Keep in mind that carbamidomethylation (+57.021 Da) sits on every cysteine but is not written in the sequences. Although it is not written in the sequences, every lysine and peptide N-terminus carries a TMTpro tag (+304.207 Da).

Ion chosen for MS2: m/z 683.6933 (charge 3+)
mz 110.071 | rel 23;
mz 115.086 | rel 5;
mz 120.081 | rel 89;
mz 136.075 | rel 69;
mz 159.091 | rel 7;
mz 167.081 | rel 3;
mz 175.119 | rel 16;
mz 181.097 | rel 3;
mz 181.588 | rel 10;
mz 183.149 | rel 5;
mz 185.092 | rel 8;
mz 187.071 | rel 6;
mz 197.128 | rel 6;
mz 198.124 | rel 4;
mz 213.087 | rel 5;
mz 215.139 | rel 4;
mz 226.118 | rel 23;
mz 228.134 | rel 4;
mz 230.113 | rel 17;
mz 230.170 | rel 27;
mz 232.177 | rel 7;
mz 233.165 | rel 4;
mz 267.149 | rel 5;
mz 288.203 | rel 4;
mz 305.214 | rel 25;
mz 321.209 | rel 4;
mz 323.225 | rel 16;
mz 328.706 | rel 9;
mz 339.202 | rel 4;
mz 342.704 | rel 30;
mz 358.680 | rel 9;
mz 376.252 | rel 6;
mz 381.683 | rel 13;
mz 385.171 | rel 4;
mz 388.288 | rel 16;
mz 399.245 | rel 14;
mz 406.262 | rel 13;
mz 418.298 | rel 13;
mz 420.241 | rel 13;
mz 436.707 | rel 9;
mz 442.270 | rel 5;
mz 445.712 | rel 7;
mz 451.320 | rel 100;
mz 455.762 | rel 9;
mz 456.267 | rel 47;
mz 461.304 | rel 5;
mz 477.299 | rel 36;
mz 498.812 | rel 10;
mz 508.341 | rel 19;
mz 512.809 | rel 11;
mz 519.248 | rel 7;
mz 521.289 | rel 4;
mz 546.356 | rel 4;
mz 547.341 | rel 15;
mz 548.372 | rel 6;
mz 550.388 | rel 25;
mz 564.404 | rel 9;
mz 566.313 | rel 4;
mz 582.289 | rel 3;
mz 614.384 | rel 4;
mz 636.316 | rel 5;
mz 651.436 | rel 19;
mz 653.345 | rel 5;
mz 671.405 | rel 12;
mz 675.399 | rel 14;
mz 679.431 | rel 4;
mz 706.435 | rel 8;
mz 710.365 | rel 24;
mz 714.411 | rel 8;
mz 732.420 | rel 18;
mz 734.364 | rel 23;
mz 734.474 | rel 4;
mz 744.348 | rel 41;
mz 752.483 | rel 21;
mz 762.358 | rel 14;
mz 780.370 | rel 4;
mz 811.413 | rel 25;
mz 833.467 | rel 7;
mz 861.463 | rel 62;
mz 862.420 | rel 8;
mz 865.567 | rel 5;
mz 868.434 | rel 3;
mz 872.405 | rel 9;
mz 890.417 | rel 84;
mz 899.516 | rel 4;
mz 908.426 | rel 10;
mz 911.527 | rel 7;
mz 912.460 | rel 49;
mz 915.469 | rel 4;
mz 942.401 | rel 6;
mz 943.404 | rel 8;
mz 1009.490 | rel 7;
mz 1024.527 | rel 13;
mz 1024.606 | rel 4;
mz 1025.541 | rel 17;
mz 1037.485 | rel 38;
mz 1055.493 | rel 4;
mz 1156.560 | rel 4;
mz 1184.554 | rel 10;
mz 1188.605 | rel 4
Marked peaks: {"immonium F": 120.081, "immonium Y": 136.075, "y1": 175.119, "y2": 288.203, "cleaved tag": 305.214, "int(PTGE)": 385.171, "b1": 406.262, "b2": 477.299, "a3": 546.356, "y4": 566.313, "y5-NH3": 636.316, "y5": 653.345, "b4": 675.399, "y6": 710.365, "b5-H2O": 714.411, "b5": 732.420, "y7": 811.413, "a6": 833.467, "b6": 861.463, "y8": 912.460, "b7": 1024.527, "y9": 1025.541, "y10": 1188.605}
Ranked matches:
1) TAPTGEYLTTGSFMIR [secure]
Precursor error: +0.4 ppm | Explained intensity: 34% | Backbone bonds with an ion: 13 of 15 | From protein: Ribosome quality control complex subunit NEMF (Nemf, Q8CCP0) | Position in protein: 621-636 | Species: Mus musculus | Residues the ladder does not order: P3-T4, F13-M14

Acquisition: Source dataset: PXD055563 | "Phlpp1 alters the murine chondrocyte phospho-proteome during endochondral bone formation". The biological source of the sample is Mus musculus. Recorded for this sample: material: chondrocytes; extract: total protein (unenriched); fraction: 07. Proteins were cut into peptides with trypsin. MS instrument: Orbitrap Fusion Lumos.